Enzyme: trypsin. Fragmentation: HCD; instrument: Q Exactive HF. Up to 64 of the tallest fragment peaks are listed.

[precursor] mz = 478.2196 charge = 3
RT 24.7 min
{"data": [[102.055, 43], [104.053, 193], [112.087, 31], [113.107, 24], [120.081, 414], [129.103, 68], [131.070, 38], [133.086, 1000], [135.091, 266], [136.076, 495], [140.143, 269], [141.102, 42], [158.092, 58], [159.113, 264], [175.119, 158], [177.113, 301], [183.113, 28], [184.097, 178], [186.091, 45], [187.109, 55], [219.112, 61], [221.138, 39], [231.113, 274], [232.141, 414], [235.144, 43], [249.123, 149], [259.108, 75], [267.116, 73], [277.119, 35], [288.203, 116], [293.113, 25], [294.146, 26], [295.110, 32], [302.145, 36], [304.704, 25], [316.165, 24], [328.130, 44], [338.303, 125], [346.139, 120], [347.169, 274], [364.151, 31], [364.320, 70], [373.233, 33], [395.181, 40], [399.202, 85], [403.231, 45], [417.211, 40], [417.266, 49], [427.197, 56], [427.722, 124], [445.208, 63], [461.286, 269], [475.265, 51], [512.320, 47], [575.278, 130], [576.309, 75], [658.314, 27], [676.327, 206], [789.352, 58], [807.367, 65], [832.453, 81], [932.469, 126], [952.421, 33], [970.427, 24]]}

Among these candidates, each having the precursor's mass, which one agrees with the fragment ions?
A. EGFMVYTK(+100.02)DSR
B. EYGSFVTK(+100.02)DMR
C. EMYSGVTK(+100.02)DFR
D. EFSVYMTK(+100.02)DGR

D
Per candidate, the matched b and y ions number 1 for A, 2 for B, 2 for C and 9 for D.

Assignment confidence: very high
Fragment ions: {"102.055": "a1", "104.053": "immonium M", "112.087": "immonium R-NH3", "120.081": "immonium F", "136.076": "immonium Y", "158.092": "y1-NH3", "175.119": "y1", "232.141": "y2", "249.123": "a2", "259.108": "b2-H2O", "277.119": "b2", "346.139": "b3-H2O", "347.169": "y3", "364.151": "b3", "395.181": "y6-H2O++", "445.208": "b4-H2O", "575.278": "y4", "658.314": "y5-H2O", "676.327": "y5", "789.352": "y6-H2O", "807.367": "y6", "952.421": "y7-H2O", "970.427": "y7"}